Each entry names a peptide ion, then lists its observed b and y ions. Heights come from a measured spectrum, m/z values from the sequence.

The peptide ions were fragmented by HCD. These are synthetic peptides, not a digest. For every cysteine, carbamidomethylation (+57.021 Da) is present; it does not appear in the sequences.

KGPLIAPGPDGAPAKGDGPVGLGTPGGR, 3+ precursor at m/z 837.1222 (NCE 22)
1435.765 : 5 = y_16+, 1370.779 : 4 = b_15+, 1242.684 : 8 = b_14+, 1191.132 : 6 = y_27++,
1162.621 : 4 = y_26++, 1139.580 : 22 = y_13+, 1082.559 : 8 = y_12+, 1074.594 : 33 = b_12+,
1062.576 : 15 = b_24++, 1057.553 : 9 = y_24++, 1001.011 : 47 = y_23++, 983.541 : 10 = b_22++,
967.532 : 43 = y_11+, 965.492 : 72 = y_22++, 946.536 : 39 = b_10+, 910.510 : 10 = y_10+,
898.489 : 18 = b_20++, 800.428 : 16 = b_18++, 782.416 : 100 = y_18++, 771.917 : 94 = b_17++,
753.905 : 5 = y_17++, 718.386 : 52 = y_16++, 714.389 : 30 = y_8+, 685.893 : 10 = b_15++,
634.341 : 10 = y_14++, 621.846 : 5 = b_14++, 580.382 : 47 = b_6+, 570.294 : 10 = y_13++,
544.284 : 18 = y_6+, 537.801 : 8 = b_12++, 509.345 : 37 = b_5+, 502.282 : 6 = b_11++,
484.270 : 4 = y_11++, 396.261 : 8 = b_4+, 386.215 : 25 = y_4+, 175.119 : 5 = y_1+

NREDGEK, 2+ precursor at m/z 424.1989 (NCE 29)
701.285 : 100 = b_6+, 577.246 : 5 = y_5+, 572.242 : 36 = b_5+, 515.221 : 68 = b_4+,
448.204 : 6 = y_4+, 400.194 : 7 = b_3+, 333.177 : 45 = y_3+, 276.155 : 5 = y_2+,
271.151 : 7 = b_2+, 147.113 : 63 = y_1+

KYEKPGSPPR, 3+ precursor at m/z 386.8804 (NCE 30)
738.426 : 7 = y_7+, 610.331 : 100 = y_6+, 549.303 : 3 = b_4+, 515.769 : 25 = y_9++,
513.278 : 27 = y_5+, 456.257 : 11 = y_4+, 444.235 : 3 = b_8++, 434.238 : 4 = y_8++,
421.208 : 5 = b_3+, 369.716 : 18 = y_7++, 369.224 : 26 = y_3+, 352.192 : 7 = b_6++,
305.669 : 21 = y_6++, 272.172 : 8 = y_2+, 185.116 : 5 = y_3++, 175.119 : 14 = y_1+

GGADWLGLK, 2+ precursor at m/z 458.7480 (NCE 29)
802.446 : 34 = y_7+, 731.409 : 100 = y_6+, 616.382 : 63 = y_5+, 600.278 : 2 = b_6+,
487.194 : 5 = b_5+, 430.302 : 38 = y_4+, 430.237 : 2 = y_8++, 401.727 : 5 = y_7++,
366.208 : 2 = y_6++, 317.218 : 54 = y_3+, 308.694 : 2 = y_5++, 301.114 : 9 = b_4+,
260.197 : 9 = y_2+, 186.087 : 22 = b_3+, 147.113 : 22 = y_1+, 115.050 : 22 = b_2+

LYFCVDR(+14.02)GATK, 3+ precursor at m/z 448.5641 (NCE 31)
1067.530 : 3 = y_9+, 920.462 : 41 = y_8+, 760.431 : 37 = y_7+, 661.363 : 18 = y_6+,
615.800 : 36 = y_10++, 546.336 : 14 = y_5+, 534.269 : 100 = y_9++, 460.735 : 53 = y_8++,
380.719 : 3 = y_7++, 376.219 : 3 = y_4+, 277.155 : 12 = b_2+, 248.160 : 9 = y_2+,
147.113 : 19 = y_1+

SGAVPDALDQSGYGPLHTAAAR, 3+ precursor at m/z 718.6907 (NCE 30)
1443.698 : 16 = y_14+, 1328.671 : 14 = y_13+, 1200.612 : 22 = y_12+, 1113.580 : 13 = y_11+,
1056.558 : 4 = y_10+, 920.453 : 96 = y_18++, 893.495 : 23 = y_9+, 871.926 : 10 = y_17++,
836.474 : 13 = y_8+, 814.413 : 19 = y_16++, 778.894 : 14 = y_15++, 722.352 : 46 = y_14++,
664.839 : 10 = y_13++, 626.337 : 11 = y_6+, 600.810 : 14 = y_12++, 557.294 : 5 = y_11++,
489.278 : 15 = y_5+, 447.251 : 3 = y_9++, 388.230 : 8 = y_4+, 317.193 : 3 = y_3+,
315.166 : 13 = b_4+, 246.156 : 3 = y_2+, 216.098 : 100 = b_3+, 175.119 : 11 = y_1+,
145.061 : 21 = b_2+

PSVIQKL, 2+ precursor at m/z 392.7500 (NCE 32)
687.440 : 55 = y_6+, 653.398 : 5 = b_6+, 600.408 : 26 = y_5+, 525.303 : 11 = b_5+,
501.340 : 29 = y_4+, 397.245 : 35 = b_4+, 388.255 : 33 = y_3+, 284.160 : 100 = b_3+,
260.197 : 92 = y_2+, 185.092 : 80 = b_2+, 132.102 : 28 = y_1+

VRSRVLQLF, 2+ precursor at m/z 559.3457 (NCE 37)
862.515 : 62 = y_7+, 711.462 : 20 = b_6+, 509.811 : 16 = y_8++, 499.310 : 9 = b_4+,
476.806 : 20 = b_8++, 420.264 : 80 = b_7++, 356.235 : 40 = b_6++, 279.170 : 35 = y_2+,
256.177 : 13 = b_2+, 250.159 : 24 = b_4++, 166.086 : 100 = y_1+

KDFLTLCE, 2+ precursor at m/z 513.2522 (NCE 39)
718.413 : 13 = b_6+, 605.329 : 24 = b_5+, 504.282 : 20 = b_4+, 421.175 : 4 = y_3+,
391.198 : 18 = b_3+, 308.091 : 100 = y_2+, 303.168 : 1 = b_5++, 244.129 : 34 = b_2+,
148.060 : 60 = y_1+

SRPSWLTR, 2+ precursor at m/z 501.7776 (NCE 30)
828.436 : 16 = b_7+, 759.415 : 100 = y_6+, 727.389 : 17 = b_6+, 662.362 : 7 = y_5+,
614.305 : 10 = b_5+, 575.330 : 6 = y_4+, 458.262 : 3 = y_7++, 414.722 : 3 = b_7++,
389.251 : 3 = y_3+, 380.211 : 30 = y_6++, 276.167 : 3 = y_2+, 244.140 : 30 = b_2+,
175.119 : 30 = y_1+

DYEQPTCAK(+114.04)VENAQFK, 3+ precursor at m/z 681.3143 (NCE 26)
1506.737 : 2 = y_12+, 1308.636 : 2 = y_10+, 1148.606 : 2 = y_9+, 1077.569 : 4 = y_8+,
882.423 : 15 = y_14++, 835.431 : 13 = y_7+, 817.901 : 7 = y_13++, 753.872 : 100 = y_12++,
736.362 : 11 = y_6+, 705.346 : 4 = y_11++, 654.822 : 5 = y_10++, 607.320 : 5 = y_5+,
574.807 : 4 = y_9++, 539.288 : 3 = y_8++, 536.199 : 4 = b_4+, 493.277 : 1 = y_4+,
422.240 : 2 = y_3+, 408.140 : 11 = b_3+, 294.181 : 3 = y_2+, 279.098 : 18 = b_2+,
147.113 : 3 = y_1+

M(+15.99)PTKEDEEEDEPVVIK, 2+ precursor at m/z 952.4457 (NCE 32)
1756.849 : 3 = y_15+, 1659.796 : 15 = y_14+, 1644.695 : 11 = b_14+, 1558.748 : 25 = y_13+,
1545.626 : 15 = b_13+, 1430.653 : 69 = y_12+, 1349.505 : 66 = b_11+, 1301.611 : 52 = y_11+,
1220.462 : 25 = b_10+, 1186.584 : 27 = y_10+, 1105.435 : 28 = b_9+, 1057.541 : 26 = y_9+,
976.393 : 21 = b_8+, 928.499 : 23 = y_8+, 878.928 : 26 = y_15++, 847.350 : 14 = b_7+,
830.402 : 26 = y_14++, 822.851 : 10 = b_14++, 799.456 : 16 = y_7+, 779.878 : 26 = y_13++,
773.317 : 40 = b_13++, 723.782 : 88 = b_12++, 718.308 : 13 = b_6+, 684.429 : 38 = y_6+,
675.256 : 52 = b_11++, 610.735 : 34 = b_10++, 603.281 : 17 = b_5+, 555.386 : 94 = y_5+,
553.221 : 5 = b_9++, 474.238 : 16 = b_4+, 458.334 : 5 = y_4+, 359.265 : 63 = y_3+,
346.143 : 18 = b_3+, 260.197 : 100 = y_2+, 245.095 : 51 = b_2+, 147.113 : 56 = y_1+

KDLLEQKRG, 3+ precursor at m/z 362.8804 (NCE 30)
730.421 : 63 = y_6+, 617.337 : 100 = y_5+, 599.340 : 19 = b_5+, 488.294 : 83 = y_4+,
479.769 : 76 = y_8++, 470.297 : 17 = b_4+, 422.256 : 29 = y_7++, 365.714 : 49 = y_6++,
360.235 : 63 = y_3+, 357.213 : 64 = b_3+, 309.172 : 6 = y_5++, 244.651 : 6 = y_4++,
244.129 : 19 = b_2+, 232.140 : 27 = y_2+

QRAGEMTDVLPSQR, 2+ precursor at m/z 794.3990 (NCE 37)
1303.631 : 29 = y_12+, 1232.594 : 17 = y_11+, 1101.536 : 29 = b_10+, 1046.530 : 20 = y_9+,
988.452 : 24 = b_9+, 915.489 : 14 = y_8+, 889.383 : 100 = b_8+, 814.442 : 12 = y_7+,
774.356 : 4 = b_7+, 730.370 : 5 = y_13++, 699.415 : 79 = y_6+, 600.346 : 19 = y_5+,
542.268 : 14 = b_5+, 487.262 : 53 = y_4+, 445.195 : 11 = b_8++, 303.178 : 6 = y_2+,
285.167 : 19 = b_2+, 175.119 : 45 = y_1+